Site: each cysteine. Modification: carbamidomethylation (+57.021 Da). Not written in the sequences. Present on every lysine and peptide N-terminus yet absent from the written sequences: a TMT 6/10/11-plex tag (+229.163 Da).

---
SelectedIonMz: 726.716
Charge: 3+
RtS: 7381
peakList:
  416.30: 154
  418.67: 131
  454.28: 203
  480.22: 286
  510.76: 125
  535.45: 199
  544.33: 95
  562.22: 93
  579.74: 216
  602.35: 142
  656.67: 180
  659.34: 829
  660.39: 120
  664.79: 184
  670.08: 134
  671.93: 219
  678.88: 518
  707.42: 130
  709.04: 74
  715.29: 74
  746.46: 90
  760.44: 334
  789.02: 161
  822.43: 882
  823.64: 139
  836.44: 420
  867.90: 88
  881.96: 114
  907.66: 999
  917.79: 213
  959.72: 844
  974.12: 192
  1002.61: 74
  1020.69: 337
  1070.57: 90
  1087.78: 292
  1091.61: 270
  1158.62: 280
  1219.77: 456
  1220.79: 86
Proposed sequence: LNSYEAIAQHYGWALGR
Assignment confidence: 0.99
PTMs: only the fixed ones
Theoretical neutral mass: 2177.1221 Da
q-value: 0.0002
Source protein: Calnexin (PAPYR_413, A0ABQ8UVM9)
Order not fixed by the main ion series: L1-Y4, G16-R17
Assignments: y4 = 416.30 | y5 +W = 602.35 | y6 +G = 659.34 | y7 +Y = 822.43 | y8 +H = 959.72 | y8(2+) = 480.22 | y10 +AQ = 1158.62 | y10(2+) = 579.74 | y12(2+) +AI = 671.93 | b4 = 707.42 | b5 +E = 836.44 | b6 +A = 907.66 | b6(2+) = 454.28 | b7 +I = 1020.69 | b8 +A = 1091.61 | b9 +Q = 1219.77 | b10(2+) +H = 678.88 | b11(2+) +Y = 760.44 | b12(2+) +G = 789.02 | b13(2+) +W = 881.96 | b14(2+) +A = 917.79 | b15(2+) +L = 974.12 | y9-NH3 = 1070.57 | b10-H2O(2+) = 670.08 | b3 or y9(2+) = 544.33 | y6 M+1 = 660.39 | b9 M+1 = 1220.79

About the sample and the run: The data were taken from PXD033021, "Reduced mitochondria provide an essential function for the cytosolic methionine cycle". Organism: Paratrimastix pyriformis. Recorded for this sample: material: cells; tmt channels: differential centrifugation subcellular fractions (LOPIT). Digestion enzyme: trypsin. Data were collected with CID fragmentation on Orbitrap Fusion. Expect fragment mass errors of up to 0.5 m/z.